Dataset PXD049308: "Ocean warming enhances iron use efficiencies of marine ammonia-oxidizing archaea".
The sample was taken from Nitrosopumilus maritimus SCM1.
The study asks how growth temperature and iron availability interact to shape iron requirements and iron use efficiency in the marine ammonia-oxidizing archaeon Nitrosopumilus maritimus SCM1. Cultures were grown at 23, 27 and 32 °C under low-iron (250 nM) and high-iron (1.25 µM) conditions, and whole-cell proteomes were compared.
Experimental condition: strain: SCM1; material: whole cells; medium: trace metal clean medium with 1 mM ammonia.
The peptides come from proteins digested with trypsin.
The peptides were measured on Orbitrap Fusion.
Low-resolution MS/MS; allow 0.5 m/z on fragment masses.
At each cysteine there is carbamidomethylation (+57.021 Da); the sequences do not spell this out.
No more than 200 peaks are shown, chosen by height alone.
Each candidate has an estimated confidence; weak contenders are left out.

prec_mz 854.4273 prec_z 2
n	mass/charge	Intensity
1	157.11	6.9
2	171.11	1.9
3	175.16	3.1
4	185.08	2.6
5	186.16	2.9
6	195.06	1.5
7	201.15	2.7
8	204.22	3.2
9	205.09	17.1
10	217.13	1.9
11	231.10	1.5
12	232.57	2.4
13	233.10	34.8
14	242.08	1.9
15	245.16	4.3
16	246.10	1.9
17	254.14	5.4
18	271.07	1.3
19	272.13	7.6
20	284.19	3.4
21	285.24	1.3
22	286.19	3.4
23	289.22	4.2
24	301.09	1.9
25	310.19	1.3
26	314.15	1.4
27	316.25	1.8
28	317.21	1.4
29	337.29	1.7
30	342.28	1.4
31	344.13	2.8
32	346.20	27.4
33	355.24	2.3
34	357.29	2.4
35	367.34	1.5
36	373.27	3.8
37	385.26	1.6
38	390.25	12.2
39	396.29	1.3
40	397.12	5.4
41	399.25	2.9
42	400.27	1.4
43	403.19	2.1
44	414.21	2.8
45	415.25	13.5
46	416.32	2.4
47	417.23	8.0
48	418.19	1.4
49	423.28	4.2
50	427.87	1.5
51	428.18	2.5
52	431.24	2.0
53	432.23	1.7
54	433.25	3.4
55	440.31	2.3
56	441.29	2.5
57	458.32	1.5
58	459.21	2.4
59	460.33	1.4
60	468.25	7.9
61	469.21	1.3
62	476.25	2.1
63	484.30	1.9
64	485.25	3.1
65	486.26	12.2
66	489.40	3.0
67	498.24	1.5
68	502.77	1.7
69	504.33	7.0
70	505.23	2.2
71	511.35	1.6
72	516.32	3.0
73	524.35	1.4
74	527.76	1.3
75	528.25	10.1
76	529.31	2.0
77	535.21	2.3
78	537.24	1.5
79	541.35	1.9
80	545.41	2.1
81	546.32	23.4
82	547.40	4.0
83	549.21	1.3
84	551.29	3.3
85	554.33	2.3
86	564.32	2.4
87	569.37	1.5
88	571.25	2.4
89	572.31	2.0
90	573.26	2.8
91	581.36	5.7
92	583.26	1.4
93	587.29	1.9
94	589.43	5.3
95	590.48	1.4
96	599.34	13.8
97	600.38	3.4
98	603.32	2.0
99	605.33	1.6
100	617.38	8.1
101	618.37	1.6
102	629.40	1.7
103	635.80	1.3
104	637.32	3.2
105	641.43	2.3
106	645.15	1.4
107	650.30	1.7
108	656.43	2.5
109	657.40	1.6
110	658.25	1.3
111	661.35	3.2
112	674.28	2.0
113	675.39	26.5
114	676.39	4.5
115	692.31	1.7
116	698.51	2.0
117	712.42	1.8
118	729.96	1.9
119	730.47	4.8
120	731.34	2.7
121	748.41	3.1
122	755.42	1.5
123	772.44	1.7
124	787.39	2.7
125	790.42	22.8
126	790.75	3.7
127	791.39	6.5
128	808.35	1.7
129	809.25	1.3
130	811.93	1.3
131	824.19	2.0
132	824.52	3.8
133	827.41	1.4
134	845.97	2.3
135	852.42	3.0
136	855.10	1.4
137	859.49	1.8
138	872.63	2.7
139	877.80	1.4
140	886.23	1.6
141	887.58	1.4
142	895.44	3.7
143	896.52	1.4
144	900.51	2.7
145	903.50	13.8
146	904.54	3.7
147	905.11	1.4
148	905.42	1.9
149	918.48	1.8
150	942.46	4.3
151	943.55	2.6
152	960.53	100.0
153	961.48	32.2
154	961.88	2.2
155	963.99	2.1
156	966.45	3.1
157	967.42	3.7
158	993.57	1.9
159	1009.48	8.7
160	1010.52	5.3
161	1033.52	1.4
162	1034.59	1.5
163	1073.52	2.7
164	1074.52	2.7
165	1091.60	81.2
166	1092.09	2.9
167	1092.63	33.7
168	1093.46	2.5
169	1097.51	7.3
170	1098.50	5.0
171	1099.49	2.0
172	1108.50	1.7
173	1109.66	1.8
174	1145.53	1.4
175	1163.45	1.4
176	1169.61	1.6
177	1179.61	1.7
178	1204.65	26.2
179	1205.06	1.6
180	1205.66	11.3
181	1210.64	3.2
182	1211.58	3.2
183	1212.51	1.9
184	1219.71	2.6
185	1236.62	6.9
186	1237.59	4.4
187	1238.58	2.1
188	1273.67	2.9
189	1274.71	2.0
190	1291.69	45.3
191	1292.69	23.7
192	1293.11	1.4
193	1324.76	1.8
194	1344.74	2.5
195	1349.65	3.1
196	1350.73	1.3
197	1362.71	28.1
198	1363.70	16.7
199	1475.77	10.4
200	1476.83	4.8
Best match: TMLASLMGLDEGVTNR (confidence 99%)
Modifications: none
Bond coverage: 14 of 15
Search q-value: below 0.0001
Species: Nitrosopumilus maritimus
Measured neutral mass: 1706.840 Da
Identified fragments: 175.16 is y1 +R | 289.22 is y2 +N | 390.25 is y3 +T | 489.40 is y4 +V | 546.32 is y5 +G | 675.39 is y6 +E | 790.42 is y7 +D | 903.50 is y8 +L | 960.53 is y9 +G | 1091.60 is y10 +M | 1204.65 is y11 +L | 1291.69 is y12 +S | 1362.71 is y13 +A | 1475.77 is y14 +L | 233.10 is b2 +TM | 346.20 is b3 +L | 417.23 is b4 +A | 504.33 is b5 +S | 617.38 is b6 +L | 748.41 is b7 +M | 1219.71 is b12 | 157.11 is y1-H2O | 272.13 is y2-NH3 | 373.27 is y3-NH3 | 528.25 is y5-H2O | 942.46 is y9-H2O | 1073.52 is y10-H2O | 1074.52 is y10-NH3 | 1273.67 is y12-H2O | 1344.74 is y13-H2O | 399.25 is b4-H2O | 486.26 is b5-H2O | 599.34 is b6-H2O | 730.47 is b7-H2O | 787.39 is b8-H2O | 900.51 is b9-H2O | 205.09 is a2 | 476.25 is a5 | 589.43 is a6 | 418.19 is b4 iso1 | 505.23 is b5 iso1 | 547.40 is y5 iso1 | 618.37 is b6 iso1 | 676.39 is y6 iso1 | 731.34 is b7-H2O iso1 | 904.54 is y8 iso1 | 961.48 is y9 iso1 | 1292.69 is y12 iso1 | 1363.70 is y13 iso1 | 1476.83 is y14 iso1